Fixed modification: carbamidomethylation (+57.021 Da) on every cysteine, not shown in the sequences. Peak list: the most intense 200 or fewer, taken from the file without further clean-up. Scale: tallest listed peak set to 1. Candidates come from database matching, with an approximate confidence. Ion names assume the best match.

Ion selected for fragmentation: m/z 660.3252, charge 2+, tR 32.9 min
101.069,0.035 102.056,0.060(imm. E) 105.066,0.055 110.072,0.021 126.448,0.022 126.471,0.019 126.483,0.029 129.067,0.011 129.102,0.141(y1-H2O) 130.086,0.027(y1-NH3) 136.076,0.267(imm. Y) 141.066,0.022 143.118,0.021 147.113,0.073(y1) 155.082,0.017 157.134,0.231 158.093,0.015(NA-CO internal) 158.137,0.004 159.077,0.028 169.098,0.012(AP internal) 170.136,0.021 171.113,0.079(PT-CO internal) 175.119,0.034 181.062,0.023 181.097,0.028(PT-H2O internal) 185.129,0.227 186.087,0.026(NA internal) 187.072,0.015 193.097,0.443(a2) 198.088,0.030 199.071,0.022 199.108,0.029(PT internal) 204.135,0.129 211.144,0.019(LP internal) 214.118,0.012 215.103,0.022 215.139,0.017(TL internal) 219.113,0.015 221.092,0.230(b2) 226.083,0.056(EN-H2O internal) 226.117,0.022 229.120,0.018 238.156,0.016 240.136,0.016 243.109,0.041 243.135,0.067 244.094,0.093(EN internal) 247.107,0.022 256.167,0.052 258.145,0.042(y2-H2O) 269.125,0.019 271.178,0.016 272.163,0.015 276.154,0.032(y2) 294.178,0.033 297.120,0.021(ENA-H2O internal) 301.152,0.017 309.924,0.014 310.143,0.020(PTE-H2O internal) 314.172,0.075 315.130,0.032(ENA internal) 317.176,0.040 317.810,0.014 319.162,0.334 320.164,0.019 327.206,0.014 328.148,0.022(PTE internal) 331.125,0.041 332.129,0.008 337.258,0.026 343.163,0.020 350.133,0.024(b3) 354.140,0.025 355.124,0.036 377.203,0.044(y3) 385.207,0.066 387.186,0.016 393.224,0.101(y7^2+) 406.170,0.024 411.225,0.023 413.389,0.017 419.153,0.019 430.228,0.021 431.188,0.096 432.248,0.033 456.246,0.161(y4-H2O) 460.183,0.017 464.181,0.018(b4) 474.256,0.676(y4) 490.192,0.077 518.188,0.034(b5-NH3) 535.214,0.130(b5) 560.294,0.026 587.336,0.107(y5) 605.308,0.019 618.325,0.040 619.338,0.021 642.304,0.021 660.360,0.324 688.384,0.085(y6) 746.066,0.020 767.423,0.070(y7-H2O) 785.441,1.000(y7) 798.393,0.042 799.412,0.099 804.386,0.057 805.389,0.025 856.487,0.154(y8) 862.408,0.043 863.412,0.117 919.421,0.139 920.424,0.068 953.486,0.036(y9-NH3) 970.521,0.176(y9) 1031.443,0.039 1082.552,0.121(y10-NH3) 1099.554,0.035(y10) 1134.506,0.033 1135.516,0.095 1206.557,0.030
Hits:
  GYENAPTLPTEK - 99%
Molecular formula: C58H90N14O21; Precursor mass error: -3.5 ppm; Share of listed intensity explained: 56%; Backbone bonds with an ion: 10 of 11; Source protein: Uncharacterized protein (SMACR_00644, A0A8S9A0J7); Protein positions: 13-24; Organism: Sordaria macrospora; Neutral mass: 1318.636 Da; Order taken from the database: G1-Y2

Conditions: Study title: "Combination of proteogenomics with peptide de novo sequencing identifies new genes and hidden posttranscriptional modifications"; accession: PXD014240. Sample organism: Sordaria macrospora. Conditions of this sample: strain: R19027 (wild type); genotype: wild type; genome: PRJNA391581; material: mycelium; time: 7 days; medium: BMM liquid medium; method: trypsin digestion, pH 8. Protease: trypsin.